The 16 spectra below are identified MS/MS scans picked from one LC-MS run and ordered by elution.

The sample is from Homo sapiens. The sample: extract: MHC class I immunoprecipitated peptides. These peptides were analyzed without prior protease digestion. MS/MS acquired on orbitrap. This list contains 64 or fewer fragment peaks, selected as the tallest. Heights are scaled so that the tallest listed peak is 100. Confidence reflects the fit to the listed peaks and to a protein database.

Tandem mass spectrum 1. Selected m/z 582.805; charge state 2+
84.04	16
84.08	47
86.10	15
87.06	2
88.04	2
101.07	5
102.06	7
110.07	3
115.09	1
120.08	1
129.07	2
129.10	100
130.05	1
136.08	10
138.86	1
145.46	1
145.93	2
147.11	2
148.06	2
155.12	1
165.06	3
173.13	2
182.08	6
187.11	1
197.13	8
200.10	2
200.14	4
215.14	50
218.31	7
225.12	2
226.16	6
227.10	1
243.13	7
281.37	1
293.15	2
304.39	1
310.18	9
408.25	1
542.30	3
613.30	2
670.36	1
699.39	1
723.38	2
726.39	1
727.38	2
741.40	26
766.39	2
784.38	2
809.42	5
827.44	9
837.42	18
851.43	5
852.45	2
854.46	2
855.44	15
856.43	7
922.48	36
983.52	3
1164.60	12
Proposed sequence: EIAQREGAKY, very strong
Assigned peaks:
182.08: y(1)
310.18: y(2)
723.38: y(6)
851.43: y(7)
922.48: y(8)
243.13: b(2)
727.38: b(6)
784.38: b(7)
855.44: b(8)
983.52: b(9)
293.15: y(2)-NH3
225.12: b(2)-H2O
766.39: b(7)-H2O
837.42: b(8)-H2O
102.06: a(1)
215.14: a(2)
827.44: a(8)
1164.60: prec
84.08: immonium K-NH3
86.10: immonium L/I
101.07: immonium Q
136.08: immonium Y

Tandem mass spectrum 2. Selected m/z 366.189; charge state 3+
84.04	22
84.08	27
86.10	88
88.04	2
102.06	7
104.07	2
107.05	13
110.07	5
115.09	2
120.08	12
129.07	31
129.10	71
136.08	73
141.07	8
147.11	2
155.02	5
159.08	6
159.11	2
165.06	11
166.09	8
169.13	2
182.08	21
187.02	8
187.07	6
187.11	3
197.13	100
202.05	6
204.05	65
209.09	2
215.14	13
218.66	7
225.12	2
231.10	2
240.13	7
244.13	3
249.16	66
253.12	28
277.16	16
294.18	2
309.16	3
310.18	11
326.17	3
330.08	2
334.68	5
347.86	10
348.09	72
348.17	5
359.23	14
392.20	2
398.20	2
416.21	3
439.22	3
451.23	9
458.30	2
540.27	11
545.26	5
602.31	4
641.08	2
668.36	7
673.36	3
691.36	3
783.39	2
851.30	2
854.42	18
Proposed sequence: EIADKTEKY, very strong
Assigned peaks:
182.08: y(1)
310.18: y(2)
439.22: y(3)
540.27: y(4)
668.36: y(5)
334.68: y(5)(2+)
783.39: y(6)
392.20: y(6)(2+)
854.42: y(7)
326.17: y(5)-NH3(2+)
225.12: b(2)-H2O
102.06: a(1)
215.14: a(2)
416.21: internal ADKT
84.08: immonium K-NH3
86.10: immonium L/I
88.04: immonium D
136.08: immonium Y

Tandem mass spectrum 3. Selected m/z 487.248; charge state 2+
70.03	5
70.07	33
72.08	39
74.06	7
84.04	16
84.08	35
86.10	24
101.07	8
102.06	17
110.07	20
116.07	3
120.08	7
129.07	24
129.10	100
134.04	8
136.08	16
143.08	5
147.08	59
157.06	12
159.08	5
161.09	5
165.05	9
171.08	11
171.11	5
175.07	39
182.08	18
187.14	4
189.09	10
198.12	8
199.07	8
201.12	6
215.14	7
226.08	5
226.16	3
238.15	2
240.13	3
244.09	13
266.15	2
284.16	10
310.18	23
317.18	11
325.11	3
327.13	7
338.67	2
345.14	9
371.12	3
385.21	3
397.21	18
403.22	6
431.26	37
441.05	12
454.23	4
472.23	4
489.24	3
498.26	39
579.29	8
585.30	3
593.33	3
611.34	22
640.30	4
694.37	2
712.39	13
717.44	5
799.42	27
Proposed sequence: SSSTLTSKY, very strong
Assigned peaks:
182.08: y(1)
310.18: y(2)
397.21: y(3)
498.26: y(4)
611.34: y(5)
712.39: y(6)
799.42: y(7)
175.07: b(2)
593.33: y(5)-H2O
694.37: y(6)-H2O
157.06: b(2)-H2O
244.09: b(3)-H2O
345.14: b(4)-H2O
147.08: a(2)
317.18: internal TSK
403.22: internal STLT
74.06: immonium T
84.08: immonium K-NH3
86.10: immonium L/I
136.08: immonium Y

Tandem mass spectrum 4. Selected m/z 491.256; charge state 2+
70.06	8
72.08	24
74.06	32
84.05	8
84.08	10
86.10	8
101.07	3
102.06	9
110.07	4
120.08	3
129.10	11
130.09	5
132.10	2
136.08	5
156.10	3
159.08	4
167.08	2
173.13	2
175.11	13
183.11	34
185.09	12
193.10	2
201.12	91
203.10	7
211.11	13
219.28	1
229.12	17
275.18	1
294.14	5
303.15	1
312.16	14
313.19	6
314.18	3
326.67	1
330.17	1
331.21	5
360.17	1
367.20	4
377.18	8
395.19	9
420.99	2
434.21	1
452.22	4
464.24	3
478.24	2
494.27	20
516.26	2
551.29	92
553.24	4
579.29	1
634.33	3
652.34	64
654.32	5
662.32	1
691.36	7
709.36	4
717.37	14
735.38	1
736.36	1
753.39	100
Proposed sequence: EVTTGYRGV, very strong
Assigned peaks:
175.11: y(2)
331.21: y(3)
494.27: y(4)
551.29: y(5)
652.34: y(6)
326.67: y(6)(2+)
753.39: y(7)
229.12: b(2)
330.17: b(3)
314.18: y(3)-NH3
634.33: y(6)-H2O
735.38: y(7)-H2O
736.36: y(7)-NH3
211.11: b(2)-H2O
312.16: b(3)-H2O
102.06: a(1)
201.12: a(2)
159.08: internal TG
185.09: internal TT-H2O
203.10: internal TT
478.24: internal TGYR
72.08: immonium V
74.06: immonium T
84.05: immonium E-H2O
136.08: immonium Y

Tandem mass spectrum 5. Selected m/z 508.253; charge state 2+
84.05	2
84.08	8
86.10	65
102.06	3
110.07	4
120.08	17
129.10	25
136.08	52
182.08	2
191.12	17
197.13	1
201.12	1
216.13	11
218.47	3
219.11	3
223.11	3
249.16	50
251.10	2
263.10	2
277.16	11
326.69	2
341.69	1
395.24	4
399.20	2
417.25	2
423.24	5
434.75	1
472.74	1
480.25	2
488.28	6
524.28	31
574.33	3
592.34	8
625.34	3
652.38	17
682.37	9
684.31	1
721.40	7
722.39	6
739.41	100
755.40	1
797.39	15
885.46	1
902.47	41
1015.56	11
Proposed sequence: AFDGHAREL, very strong
Assigned peaks:
417.25: y(3)
488.28: y(4)
625.34: y(5)
682.37: y(6)
341.69: y(6)(2+)
797.39: y(7)
399.20: y(7)(2+)
472.74: y(8)(2+)
219.11: b(2)
191.12: a(2)
84.05: immonium E-H2O
86.10: immonium L/I
102.06: immonium E
110.07: immonium H
120.08: immonium F

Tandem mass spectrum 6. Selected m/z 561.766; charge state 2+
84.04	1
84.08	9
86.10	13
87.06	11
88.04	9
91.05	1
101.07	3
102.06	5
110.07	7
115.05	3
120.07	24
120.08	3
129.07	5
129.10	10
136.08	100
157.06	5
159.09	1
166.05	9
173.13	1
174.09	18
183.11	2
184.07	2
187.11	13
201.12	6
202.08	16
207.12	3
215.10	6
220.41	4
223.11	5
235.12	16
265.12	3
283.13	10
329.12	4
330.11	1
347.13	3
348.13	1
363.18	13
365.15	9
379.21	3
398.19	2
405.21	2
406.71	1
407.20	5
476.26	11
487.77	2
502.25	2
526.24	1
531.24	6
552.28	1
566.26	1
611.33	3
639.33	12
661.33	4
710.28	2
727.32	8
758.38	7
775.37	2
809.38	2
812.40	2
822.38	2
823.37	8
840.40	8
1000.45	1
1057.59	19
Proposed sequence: NSYPHQLYT, very strong
Assigned peaks:
120.07: y(1)
283.13: y(2)
661.33: y(5)
758.38: y(6)
202.08: b(2)
365.15: b(3)
727.32: b(6)
840.40: b(7)
102.06: y(1)-H2O
265.12: y(2)-H2O
184.07: b(2)-H2O
347.13: b(3)-H2O
710.28: b(6)-NH3
823.37: b(7)-NH3
87.06: a(1)
174.09: a(2)
812.40: a(7)
207.12: internal PH-CO
235.12: internal PH
363.18: internal PHQ
379.21: internal HQL
405.21: internal QLY
476.26: internal PHQL
639.33: internal PHQLY
84.04: immonium Q-NH3
86.10: immonium L/I
101.07: immonium Q
110.07: immonium H
136.08: immonium Y

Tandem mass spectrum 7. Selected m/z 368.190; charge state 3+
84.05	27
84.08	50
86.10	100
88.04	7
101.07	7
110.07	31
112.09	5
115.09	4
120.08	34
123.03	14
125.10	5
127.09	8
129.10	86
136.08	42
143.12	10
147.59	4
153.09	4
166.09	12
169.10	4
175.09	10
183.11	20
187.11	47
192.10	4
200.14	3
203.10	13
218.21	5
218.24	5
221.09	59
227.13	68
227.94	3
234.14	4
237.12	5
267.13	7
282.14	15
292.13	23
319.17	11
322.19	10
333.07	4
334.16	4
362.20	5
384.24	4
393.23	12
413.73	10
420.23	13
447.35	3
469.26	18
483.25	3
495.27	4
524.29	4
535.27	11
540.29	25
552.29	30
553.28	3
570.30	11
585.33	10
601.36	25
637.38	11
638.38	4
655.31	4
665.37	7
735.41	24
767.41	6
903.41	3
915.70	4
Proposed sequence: HRGPDAFRF, very strong
Assigned peaks:
166.09: y(1)
322.19: y(2)
469.26: y(3)
540.29: y(4)
483.25: y(8)(2+)
147.59: b(2)(2+)
282.14: b(5)(2+)
334.16: b(3)-NH3
88.04: immonium D
110.07: immonium H
112.09: immonium R-NH3
120.08: immonium F

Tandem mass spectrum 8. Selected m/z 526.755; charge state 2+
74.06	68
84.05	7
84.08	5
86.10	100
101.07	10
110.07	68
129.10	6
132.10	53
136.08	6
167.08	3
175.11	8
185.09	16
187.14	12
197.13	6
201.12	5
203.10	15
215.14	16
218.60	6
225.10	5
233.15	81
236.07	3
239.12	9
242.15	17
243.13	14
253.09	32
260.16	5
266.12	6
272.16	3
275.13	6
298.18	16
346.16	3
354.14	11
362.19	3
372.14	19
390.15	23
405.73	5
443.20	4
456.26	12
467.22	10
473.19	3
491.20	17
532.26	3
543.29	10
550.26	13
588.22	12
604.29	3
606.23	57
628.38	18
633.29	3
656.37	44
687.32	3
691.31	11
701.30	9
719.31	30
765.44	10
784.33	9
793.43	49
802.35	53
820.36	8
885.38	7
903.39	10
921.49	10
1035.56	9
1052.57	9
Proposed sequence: DHHTDLTTL, very strong
Assigned peaks:
132.10: y(1)
233.15: y(2)
253.09: b(2)
390.15: b(3)
491.20: b(4)
606.23: b(5)
719.31: b(6)
820.36: b(7)
215.14: y(2)-H2O
372.14: b(3)-H2O
473.19: b(4)-H2O
588.22: b(5)-H2O
701.30: b(6)-H2O
802.35: b(7)-H2O
903.39: b(8)-H2O
225.10: a(2)
691.31: a(6)
175.11: internal TT-CO
185.09: internal TT-H2O
203.10: internal TT
239.12: internal HT
275.13: internal HH
354.14: internal HTD
467.22: internal HTDL
86.10: immonium L/I
110.07: immonium H

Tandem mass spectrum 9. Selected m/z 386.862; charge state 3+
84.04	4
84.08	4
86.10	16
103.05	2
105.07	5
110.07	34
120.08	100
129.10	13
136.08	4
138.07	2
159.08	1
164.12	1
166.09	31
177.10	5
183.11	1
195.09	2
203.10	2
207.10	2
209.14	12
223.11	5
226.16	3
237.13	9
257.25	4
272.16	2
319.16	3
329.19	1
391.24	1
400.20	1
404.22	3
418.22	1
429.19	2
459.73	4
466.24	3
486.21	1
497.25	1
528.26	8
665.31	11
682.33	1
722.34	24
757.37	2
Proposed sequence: HVYQHGLTGF, very strong
Assigned peaks:
166.09: y(1)
223.11: y(2)
237.13: b(2)
400.20: b(3)
528.26: b(4)
665.31: b(5)
722.34: b(6)
418.22: b(7)(2+)
497.25: b(9)(2+)
459.73: b(8)-H2O(2+)
209.14: a(2)
159.08: internal TG
195.09: internal HG
272.16: internal GLT
429.19: internal YQH
84.04: immonium Q-NH3
86.10: immonium L/I
110.07: immonium H
120.08: immonium F
136.08: immonium Y

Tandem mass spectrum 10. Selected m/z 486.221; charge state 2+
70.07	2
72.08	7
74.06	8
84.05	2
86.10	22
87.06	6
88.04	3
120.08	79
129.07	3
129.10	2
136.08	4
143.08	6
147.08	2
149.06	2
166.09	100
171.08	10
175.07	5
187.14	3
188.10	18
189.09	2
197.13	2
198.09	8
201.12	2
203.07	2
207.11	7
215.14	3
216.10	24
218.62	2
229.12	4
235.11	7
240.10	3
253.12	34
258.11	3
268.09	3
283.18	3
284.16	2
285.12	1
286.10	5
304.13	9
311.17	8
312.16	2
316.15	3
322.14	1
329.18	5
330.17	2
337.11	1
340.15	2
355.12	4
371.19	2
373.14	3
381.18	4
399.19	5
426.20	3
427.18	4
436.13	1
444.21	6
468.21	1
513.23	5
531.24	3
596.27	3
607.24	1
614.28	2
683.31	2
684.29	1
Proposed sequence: NTIDSTSSF, very strong
Assigned peaks:
166.09: y(1)
253.12: y(2)
340.15: y(3)
216.10: b(2)
329.18: b(3)
444.21: b(4)
531.24: b(5)
235.11: y(2)-H2O
322.14: y(3)-H2O
198.09: b(2)-H2O
311.17: b(3)-H2O
312.16: b(3)-NH3
426.20: b(4)-H2O
427.18: b(4)-NH3
513.23: b(5)-H2O
614.28: b(6)-H2O
87.06: a(1)
188.10: a(2)
147.08: internal SS-CO
171.08: internal ST-H2O
175.07: internal SS
187.14: internal TI-CO
189.09: internal ST
197.13: internal TI-H2O
201.12: internal ID-CO
203.07: internal DS
215.14: internal TI
229.12: internal ID
316.15: internal IDS
330.17: internal TID
74.06: immonium T
86.10: immonium L/I
88.04: immonium D
120.08: immonium F

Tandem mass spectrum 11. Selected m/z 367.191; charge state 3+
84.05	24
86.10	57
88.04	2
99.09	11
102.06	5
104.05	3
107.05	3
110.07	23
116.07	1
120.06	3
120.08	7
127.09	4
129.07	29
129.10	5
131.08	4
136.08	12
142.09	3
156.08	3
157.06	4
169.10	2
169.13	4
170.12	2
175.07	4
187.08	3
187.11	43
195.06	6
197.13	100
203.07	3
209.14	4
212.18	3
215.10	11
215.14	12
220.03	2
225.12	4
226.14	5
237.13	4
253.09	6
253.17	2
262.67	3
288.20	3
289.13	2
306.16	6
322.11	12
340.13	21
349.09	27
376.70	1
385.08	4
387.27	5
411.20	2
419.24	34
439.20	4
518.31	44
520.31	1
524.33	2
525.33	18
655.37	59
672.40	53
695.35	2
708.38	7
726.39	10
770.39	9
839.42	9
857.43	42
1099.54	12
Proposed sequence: EISDHVLRM, very strong
Assigned peaks:
306.16: y(2)
419.24: y(3)
518.31: y(4)
655.37: y(5)
857.43: y(7)
289.13: y(2)-NH3
376.70: y(6)-H2O(2+)
839.42: y(7)-H2O
225.12: b(2)-H2O
102.06: a(1)
215.14: a(2)
322.11: internal SDH-H2O
340.13: internal SDH
439.20: internal SDHV
84.05: immonium E-H2O
86.10: immonium L/I
88.04: immonium D
104.05: immonium M
110.07: immonium H

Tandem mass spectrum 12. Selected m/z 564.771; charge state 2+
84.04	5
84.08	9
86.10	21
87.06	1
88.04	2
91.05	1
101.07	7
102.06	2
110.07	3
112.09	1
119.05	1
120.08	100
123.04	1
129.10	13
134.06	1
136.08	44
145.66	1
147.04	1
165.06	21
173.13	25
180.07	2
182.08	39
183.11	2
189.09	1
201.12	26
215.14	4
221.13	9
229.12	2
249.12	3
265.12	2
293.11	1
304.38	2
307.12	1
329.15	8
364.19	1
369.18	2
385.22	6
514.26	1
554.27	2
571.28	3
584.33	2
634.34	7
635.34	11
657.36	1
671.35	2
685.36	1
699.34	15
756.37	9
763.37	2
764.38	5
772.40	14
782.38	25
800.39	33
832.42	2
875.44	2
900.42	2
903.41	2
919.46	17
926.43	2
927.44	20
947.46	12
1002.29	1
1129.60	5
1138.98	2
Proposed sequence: DIREGQTFY, very strong
Assigned peaks:
182.08: y(1)
329.15: y(2)
900.42: y(7)
229.12: b(2)
385.22: b(3)
514.26: b(4)
571.28: b(5)
699.34: b(6)
800.39: b(7)
947.46: b(8)
249.12: b(4)-NH3(2+)
782.38: b(7)-H2O
88.04: a(1)
201.12: a(2)
671.35: a(6)
772.40: a(7)
919.46: a(8)
84.04: immonium E-H2O
86.10: immonium L/I
101.07: immonium Q
102.06: immonium E
112.09: immonium R-NH3
120.08: immonium F
136.08: immonium Y

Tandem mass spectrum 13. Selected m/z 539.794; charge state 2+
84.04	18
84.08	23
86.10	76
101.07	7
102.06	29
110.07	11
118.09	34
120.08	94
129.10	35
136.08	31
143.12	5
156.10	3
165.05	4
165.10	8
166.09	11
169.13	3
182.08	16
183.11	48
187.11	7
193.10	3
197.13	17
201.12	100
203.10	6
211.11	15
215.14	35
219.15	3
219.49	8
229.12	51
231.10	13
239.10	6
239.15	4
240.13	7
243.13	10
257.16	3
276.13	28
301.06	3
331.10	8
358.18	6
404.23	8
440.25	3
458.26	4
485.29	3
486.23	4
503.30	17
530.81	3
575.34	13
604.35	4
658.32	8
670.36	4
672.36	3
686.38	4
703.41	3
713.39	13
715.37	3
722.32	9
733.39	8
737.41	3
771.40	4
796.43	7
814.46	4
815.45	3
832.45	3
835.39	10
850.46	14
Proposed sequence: EVFQKVTEV, very strong
Assigned peaks:
118.09: y(1)
575.34: y(5)
703.41: y(6)
850.46: y(7)
229.12: b(2)
832.45: b(7)
686.38: y(6)-NH3
211.11: b(2)-H2O
358.18: b(3)-H2O
486.23: b(4)-H2O
713.39: b(6)-H2O
814.46: b(7)-H2O
102.06: a(1)
201.12: a(2)
203.10: internal TE-CO
231.10: internal TE
257.16: internal QK
276.13: internal FQ
404.23: internal FQK
458.26: internal KVTE
503.30: internal VFQK
84.04: immonium E-H2O
84.08: immonium K-NH3
101.07: immonium Q
120.08: immonium F

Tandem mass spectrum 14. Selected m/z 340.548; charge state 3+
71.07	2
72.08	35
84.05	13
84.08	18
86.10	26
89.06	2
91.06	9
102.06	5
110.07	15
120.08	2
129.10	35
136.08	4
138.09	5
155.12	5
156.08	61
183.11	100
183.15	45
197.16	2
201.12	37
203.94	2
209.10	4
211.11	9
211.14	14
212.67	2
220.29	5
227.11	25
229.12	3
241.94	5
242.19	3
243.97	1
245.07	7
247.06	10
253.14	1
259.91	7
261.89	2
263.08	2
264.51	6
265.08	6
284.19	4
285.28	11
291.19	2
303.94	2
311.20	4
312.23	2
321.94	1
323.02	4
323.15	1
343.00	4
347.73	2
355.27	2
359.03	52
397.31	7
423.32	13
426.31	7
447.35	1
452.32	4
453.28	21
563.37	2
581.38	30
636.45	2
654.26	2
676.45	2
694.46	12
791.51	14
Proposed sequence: EVPLKILAH, very strong
Assigned peaks:
156.08: y(1)
227.11: y(2)
453.28: y(4)
581.38: y(5)
291.19: y(5)(2+)
694.46: y(6)
347.73: y(6)(2+)
791.51: y(7)
264.51: y(7)(3+)
229.12: b(2)
209.10: y(2)-H2O
211.11: b(2)-H2O
102.06: a(1)
201.12: a(2)
355.27: internal LKI
426.31: internal KILA
452.32: internal PLKI
636.45: internal PLKILA
72.08: immonium V
84.05: immonium E-H2O
84.08: immonium K-NH3
86.10: immonium L/I
110.07: immonium H

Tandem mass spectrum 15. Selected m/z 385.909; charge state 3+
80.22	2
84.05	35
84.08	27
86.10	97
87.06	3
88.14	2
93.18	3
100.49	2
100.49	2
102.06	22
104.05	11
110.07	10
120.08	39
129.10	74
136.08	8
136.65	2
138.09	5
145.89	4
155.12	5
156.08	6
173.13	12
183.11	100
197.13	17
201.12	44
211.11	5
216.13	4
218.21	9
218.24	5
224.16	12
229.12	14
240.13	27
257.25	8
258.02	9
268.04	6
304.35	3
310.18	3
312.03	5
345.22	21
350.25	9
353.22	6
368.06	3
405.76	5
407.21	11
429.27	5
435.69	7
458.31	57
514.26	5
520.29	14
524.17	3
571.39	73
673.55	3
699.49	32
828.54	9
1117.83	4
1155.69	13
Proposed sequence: EVVEKLIRGL, very strong
Assigned peaks:
345.22: y(3)
458.31: y(4)
571.39: y(5)
699.49: y(6)
350.25: y(6)(2+)
828.54: y(7)
229.12: b(2)
405.76: y(7)-H2O(2+)
211.11: b(2)-H2O
310.18: b(3)-H2O
102.06: a(1)
201.12: a(2)
84.05: immonium E-H2O
84.08: immonium K-NH3
86.10: immonium L/I

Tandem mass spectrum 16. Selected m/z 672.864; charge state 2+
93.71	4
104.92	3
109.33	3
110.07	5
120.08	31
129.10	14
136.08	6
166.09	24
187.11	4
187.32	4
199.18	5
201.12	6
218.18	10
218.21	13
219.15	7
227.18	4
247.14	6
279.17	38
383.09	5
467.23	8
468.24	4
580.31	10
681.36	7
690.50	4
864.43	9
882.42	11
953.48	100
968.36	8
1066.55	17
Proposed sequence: TVHELTSNAILF, very strong
Assigned peaks:
166.09: y(1)
279.17: y(2)
201.12: b(2)
467.23: b(4)
580.31: b(5)
681.36: b(6)
882.42: b(8)
953.48: b(9)
1066.55: b(10)
864.43: b(8)-H2O
468.24: b(9)-H2O(2+)
199.18: internal IL-CO
227.18: internal IL
110.07: immonium H
120.08: immonium F